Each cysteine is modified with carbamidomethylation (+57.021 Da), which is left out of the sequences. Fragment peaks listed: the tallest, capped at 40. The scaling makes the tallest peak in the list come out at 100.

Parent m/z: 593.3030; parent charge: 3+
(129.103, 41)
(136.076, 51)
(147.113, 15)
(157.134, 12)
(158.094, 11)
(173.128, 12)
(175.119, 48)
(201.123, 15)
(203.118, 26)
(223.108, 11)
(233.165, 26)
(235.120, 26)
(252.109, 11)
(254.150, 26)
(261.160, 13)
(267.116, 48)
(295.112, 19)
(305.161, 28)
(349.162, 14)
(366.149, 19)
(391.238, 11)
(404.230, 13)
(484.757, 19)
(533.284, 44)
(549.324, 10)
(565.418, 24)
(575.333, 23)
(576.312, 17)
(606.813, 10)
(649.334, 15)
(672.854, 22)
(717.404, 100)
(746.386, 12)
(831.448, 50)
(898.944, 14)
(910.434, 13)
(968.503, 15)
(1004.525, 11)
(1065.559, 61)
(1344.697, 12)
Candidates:
* M[+15.9949]FASLFPHNPQFIGR (prob. 99%)
Calculated mass: 1776.8770 Da; Matched intensity: 61%; Order not shown by the fragments: M1-F2, S4-L5, P10-G14
Peak identities: 717.40 = y(6); 1065.56 = y(9); 831.45 = y(7); 267.12 = a(2); 175.12 = y(1); 533.28 = y(9)(2+); 233.17 = internal-LF-CO; 235.12 = internal-PH; 366.15 = b(3); 484.76 = y(8)(2+); 295.11 = b(2); 201.12 = internal-SL; 968.50 = y(8); 649.33 = b(6)-CH4SO; 349.16 = internal-PHN; 261.16 = internal-LF; 173.13 = internal-SL-CO; 746.39 = b(7)-CH4SO; 252.11 = internal-HN; 158.09 = y(1)-NH3; 606.81 = y(10)(2+)

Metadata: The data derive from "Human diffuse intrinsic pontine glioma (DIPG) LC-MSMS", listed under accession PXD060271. The sample was obtained from Homo sapiens. Sample conditions: material: cells; extract: anti-Flag immunoprecipitation. Proteolysis was carried out with trypsin. How were the spectra acquired? On Q Exactive HF, using HCD.